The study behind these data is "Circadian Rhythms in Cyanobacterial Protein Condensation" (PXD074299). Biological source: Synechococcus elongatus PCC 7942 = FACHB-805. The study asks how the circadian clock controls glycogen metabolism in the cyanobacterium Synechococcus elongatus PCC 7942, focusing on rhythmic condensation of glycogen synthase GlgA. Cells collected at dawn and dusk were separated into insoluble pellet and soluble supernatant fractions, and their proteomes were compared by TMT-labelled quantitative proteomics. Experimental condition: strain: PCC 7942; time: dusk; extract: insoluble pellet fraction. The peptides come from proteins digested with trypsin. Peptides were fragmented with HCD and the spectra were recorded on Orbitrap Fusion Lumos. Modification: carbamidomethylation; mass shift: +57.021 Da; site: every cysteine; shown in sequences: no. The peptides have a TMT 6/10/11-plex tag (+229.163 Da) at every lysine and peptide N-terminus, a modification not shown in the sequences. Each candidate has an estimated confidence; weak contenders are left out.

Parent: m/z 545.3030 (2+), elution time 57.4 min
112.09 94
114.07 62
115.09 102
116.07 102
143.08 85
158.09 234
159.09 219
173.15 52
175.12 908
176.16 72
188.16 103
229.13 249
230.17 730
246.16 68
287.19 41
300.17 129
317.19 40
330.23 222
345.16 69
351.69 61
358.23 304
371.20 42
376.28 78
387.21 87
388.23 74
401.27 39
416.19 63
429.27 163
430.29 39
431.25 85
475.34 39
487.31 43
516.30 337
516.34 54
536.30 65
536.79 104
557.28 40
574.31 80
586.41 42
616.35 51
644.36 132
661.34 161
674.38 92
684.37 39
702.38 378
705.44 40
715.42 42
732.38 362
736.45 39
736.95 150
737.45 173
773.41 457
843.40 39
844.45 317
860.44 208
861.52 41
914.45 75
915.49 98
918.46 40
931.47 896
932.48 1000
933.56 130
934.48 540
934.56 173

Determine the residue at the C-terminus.
R (arginine).

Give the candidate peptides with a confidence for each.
{"QASWAAAR": "high"}

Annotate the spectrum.
175.12 y1, 230.17 tag ion, 773.41 b5, 702.38 b4, 732.38 y7, 516.30 b3, 844.45 b6, 358.23 b1, 229.13 y2-NH3, 158.09 y1-NH3, 330.23 a1, 159.09 imm W, 429.27 b2, 661.34 y6, 300.17 y3-NH3, 536.79 p-NH3 2+, 115.09 internal AA-CO, 915.49 b7, 112.09 imm R-NH3, 674.38 a4, 143.08 internal AA, 574.31 y5, 388.23 y4, 345.16 internal ASW, 246.16 y2, 536.30 p-H2O 2+, 416.19 internal ASWA, 371.20 y4-NH3, 317.19 y3, 557.28 y5-NH3, 684.37 b4-H2O, 401.27 a2

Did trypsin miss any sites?
No.

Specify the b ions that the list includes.
b1, b2, b3, b4, b5, b6 and b7.